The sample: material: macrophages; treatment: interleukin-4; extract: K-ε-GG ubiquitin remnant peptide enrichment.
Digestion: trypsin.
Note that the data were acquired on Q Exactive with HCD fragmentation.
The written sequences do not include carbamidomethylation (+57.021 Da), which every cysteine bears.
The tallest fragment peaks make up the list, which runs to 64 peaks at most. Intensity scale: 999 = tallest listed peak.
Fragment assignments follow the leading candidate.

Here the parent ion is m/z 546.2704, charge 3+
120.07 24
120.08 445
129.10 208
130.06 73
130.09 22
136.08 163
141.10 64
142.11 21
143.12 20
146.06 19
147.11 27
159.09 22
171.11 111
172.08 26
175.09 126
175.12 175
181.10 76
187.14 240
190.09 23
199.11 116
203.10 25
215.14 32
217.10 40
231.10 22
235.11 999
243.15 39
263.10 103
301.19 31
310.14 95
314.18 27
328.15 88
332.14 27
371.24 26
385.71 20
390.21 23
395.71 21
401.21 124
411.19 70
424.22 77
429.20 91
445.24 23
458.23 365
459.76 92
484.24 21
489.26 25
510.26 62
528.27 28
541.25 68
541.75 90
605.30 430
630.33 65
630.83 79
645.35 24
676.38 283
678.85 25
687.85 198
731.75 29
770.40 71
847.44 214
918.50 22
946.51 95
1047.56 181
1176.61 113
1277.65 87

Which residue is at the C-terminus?
Arginine (R)

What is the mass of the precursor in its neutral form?
1635.789 Da; that is (m/z − 1.00728) times 3.

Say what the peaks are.
175.12 -> y1 +R; 401.21 -> y3 +PE; 458.23 -> y4 +G; 605.30 -> y5 +F; 847.44 -> y6 +K(+114.04); 424.22 -> y6^2+; 946.51 -> y7 +V; 1047.56 -> y8 +T; 1176.61 -> y9 +E; 1277.65 -> y10 +T; 687.85 -> y11^2+ +P; 263.10 -> b2 +DF; 630.33 -> y10-H2O^2+; 678.85 -> y11-H2O^2+; 235.11 -> a2; 171.11 -> int. PT-CO; 181.10 -> int. PT-H2O; 199.11 -> int. PT; 203.10 -> int. TE-CO; 231.10 -> int. TE; 310.14 -> int. PTE-H2O; 328.15 -> int. PTE; 332.14 -> int. TET; 390.21 -> int. K(+114.04)F; 429.20 -> int. PTET; 528.27 -> int. PTETV; 770.40 -> int. PTETVK(+114.04); 120.08 -> imm. F; 630.83 -> y10-H2O^2+ M+1

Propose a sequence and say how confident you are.
DFPTETVK(+114.04)FGPER - firm, 99%

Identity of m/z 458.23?
m/z 458.23 is due to y4, that is, the last 4 residues (GPER), charge 1+.

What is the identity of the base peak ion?
Peak at m/z 235.11, assigned a2: the first 2 residues (DF), charge 1+, minus CO.

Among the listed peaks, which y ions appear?
y1, y3, y4, y5, y6, y7, y8, y9, y10 and y11.